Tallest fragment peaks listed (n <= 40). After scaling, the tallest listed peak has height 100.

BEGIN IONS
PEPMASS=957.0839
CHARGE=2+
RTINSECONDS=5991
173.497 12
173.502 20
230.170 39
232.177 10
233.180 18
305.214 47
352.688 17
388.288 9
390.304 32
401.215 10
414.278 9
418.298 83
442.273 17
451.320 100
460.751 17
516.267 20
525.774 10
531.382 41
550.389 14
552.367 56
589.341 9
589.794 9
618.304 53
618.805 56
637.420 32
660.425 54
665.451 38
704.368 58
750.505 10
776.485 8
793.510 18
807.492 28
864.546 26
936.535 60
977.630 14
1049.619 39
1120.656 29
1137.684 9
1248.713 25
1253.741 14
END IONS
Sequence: [TMTpro]-LLEFELAQLTK[TMTpro]
Reliability: confident
Modified residues: a TMTpro tag on the N-terminus and a TMTpro tag on K11 | Formula: C77[13C]14H151N15[15N]4O24 | Explained intensity: 61% | Backbone bonds with an ion: 10 of 10 | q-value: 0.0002
Assigned peaks:
mz,ion
451.320,y_1+
418.298,b_1+
936.535,b_5+
552.367,y_2+
660.425,b_3+
305.214,intact tag
531.382,b_2+
1049.619,b_6+
665.451,y_3+
390.304,a_1+
1120.656,b_7+
807.492,b_4+
864.546,y_5+
1248.713,b_8+
793.510,y_4+
977.630,y_6+
1253.741,y_8+
776.485,y_4-NH3+

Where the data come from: This sample is of Rattus norvegicus origin. Proteolysis: trypsin. MS2 spectra: HCD, acquired on Orbitrap Fusion.